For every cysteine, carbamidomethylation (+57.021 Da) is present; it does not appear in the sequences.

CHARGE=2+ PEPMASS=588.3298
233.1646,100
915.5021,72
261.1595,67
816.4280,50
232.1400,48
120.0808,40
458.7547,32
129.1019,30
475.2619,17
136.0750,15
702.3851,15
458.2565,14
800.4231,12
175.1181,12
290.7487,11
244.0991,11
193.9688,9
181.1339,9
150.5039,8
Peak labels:
175.1181 y1+
232.1400 y2+
475.2619 y4+
702.3851 y6+
816.4280 y7+
915.5021 y8+
458.2565 y8++
261.1595 b2+
233.1646 a2+
120.0808 F immonium
Suggested sequence: FIVNNLKDGR
Estimated probability: 99%
Molecular formula: C52H86N16O15
Monoisotopic mass: 1174.6459 Da
Mass error: -0.7 ppm
Bonds covered: 6 of 9
Measured neutral mass: 1174.645 Da

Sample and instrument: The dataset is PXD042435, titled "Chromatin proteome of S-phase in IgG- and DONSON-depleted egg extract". Derived from Xenopus laevis. Sample details: material: egg extract replicating chromatin; fraction: band 07. Protease for the digest: trypsin. Data were collected on Orbitrap Fusion Lumos.